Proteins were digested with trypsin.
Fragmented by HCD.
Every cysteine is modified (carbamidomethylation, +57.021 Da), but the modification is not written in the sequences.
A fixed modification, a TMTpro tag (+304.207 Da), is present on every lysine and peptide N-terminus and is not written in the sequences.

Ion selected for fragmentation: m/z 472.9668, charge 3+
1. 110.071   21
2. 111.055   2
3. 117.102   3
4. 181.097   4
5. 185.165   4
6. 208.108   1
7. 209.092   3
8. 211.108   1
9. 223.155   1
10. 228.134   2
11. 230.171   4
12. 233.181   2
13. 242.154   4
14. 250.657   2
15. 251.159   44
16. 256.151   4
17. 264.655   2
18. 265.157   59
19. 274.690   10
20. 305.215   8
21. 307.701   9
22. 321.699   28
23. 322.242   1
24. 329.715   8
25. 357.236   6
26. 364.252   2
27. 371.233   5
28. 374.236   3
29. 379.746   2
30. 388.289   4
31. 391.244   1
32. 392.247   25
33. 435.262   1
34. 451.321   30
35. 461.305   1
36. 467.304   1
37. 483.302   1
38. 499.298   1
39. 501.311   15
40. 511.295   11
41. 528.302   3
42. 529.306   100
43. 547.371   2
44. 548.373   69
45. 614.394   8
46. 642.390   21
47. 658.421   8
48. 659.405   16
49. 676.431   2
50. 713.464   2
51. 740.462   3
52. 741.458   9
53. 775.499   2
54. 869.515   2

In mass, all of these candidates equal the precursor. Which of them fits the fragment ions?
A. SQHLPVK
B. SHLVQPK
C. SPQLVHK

Choice B (SHLVQPK).

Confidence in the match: confident
Ion assignments:
451.321,y1
548.373,y2
274.690,y2 2+
676.431,y3
775.499,y4
392.247,b1
529.306,b2
265.157,b2 2+
642.390,b3
321.699,b3 2+
741.458,b4
371.233,b4 2+
869.515,b5
435.262,b5 2+
658.421,y3-H2O
659.405,y3-NH3
511.295,b2-H2O
256.151,b2-H2O 2+
364.252,a1
501.311,a2
614.394,a3
713.464,a4
228.134,internal-VQ
110.071,Imm-H
305.215,whole tag